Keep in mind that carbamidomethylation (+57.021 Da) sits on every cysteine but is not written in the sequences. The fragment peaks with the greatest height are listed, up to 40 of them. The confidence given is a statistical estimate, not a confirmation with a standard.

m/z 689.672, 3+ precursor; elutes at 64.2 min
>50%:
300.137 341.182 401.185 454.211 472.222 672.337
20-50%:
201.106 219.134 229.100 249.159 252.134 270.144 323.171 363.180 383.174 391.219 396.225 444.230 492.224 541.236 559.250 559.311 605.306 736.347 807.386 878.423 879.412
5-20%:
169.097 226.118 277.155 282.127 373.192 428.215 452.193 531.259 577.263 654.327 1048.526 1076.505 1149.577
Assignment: IYNGAVDNATGIAAMLEMGR (confidence 99%)
Molecular formula: C87H143N25O29S2; Monoisotopic mass: 2065.9925 Da; Bond coverage: 10 of 19; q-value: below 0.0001; Protein's organism: Caulobacter vibrioides; Observed mass: 2065.994 Da; Residues the ladder does not order: I1-Y2, N3-A9, M18-R20
Fragment annotation:
a2: 249.159
b2: 277.155
y3: 363.180
b3-H2O: 373.192
y4: 492.224
y5: 605.306
y6: 736.347
y7: 807.386
y8: 878.423
y10: 1048.526
b11: 1076.505
y11: 1149.577

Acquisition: Taxon: Caulobacter vibrioides. Proteins were digested with trypsin. Measured on Q Exactive Plus (HCD).